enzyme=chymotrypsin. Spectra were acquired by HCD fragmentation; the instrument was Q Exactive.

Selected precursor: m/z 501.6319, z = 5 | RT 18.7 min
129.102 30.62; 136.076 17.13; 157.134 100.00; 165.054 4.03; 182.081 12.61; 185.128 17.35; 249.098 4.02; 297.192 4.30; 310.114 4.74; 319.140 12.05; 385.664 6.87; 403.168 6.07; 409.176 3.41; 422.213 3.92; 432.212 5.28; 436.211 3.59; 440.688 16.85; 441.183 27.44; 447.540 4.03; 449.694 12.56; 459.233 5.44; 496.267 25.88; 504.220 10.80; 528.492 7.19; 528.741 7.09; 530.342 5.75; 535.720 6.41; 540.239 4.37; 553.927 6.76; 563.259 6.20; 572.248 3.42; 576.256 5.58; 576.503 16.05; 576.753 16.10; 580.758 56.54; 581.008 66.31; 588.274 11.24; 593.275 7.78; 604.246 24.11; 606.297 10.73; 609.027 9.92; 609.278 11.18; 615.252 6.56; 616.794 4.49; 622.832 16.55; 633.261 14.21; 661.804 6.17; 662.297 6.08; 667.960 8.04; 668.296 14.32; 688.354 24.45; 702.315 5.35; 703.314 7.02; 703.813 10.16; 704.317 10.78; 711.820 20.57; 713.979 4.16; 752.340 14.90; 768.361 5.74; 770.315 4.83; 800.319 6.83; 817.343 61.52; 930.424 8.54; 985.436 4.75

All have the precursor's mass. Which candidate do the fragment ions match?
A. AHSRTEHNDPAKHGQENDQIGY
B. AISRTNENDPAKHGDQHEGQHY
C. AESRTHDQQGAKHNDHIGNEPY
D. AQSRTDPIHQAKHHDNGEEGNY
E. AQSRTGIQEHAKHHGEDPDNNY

Selected: B, AISRTNENDPAKHGDQHEGQHY.

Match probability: 0.99
Explained peaks:
| m/z | ion |
|---|---|
| 182.081 | y1 |
| 319.140 | y2 |
| 504.220 | y4 |
| 633.261 | y5 |
| 770.315 | y6 |
| 385.664 | y6^2 |
| 449.694 | y7^2 |
| 535.720 | y9^2 |
| 604.246 | y10^2 |
| 403.168 | y10^3 |
| 668.296 | y11^2 |
| 703.813 | y12^2 |
| 752.340 | y13^2 |
| 540.239 | y14^3 |
| 185.128 | b2 |
| 615.252 | y5-18 |
| 440.688 | y7-18^2 |
| 441.183 | y7-17^2 |
| 157.134 | a2 |
| 297.192 | internal PAK |
| 310.114 | internal HGD |
| 459.233 | internal SRTN |
| 606.297 | internal PAKHGD |
| 136.076 | immonium Y |
| 704.317 | y12^2 iso1 |